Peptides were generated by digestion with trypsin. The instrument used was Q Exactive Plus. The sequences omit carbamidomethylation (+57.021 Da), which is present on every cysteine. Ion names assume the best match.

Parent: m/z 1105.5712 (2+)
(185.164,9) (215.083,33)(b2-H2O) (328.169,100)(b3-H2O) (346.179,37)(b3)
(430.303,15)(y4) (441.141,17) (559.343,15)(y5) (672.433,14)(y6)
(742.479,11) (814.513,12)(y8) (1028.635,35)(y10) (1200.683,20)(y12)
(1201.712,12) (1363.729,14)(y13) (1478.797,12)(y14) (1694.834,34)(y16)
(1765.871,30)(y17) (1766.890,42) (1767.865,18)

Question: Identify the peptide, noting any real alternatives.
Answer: MTLVASEDYGDTLAAIQ[+0.9840]GLLK
Probability correct: 0.99

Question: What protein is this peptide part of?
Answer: Spectrin alpha chain, non-erythrocytic 1 (Sptan1, P16546), residues 1890 to 1910.

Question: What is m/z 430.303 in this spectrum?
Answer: Peak at m/z 430.303, assigned y4: the last 4 residues (GLLK), charge 1+.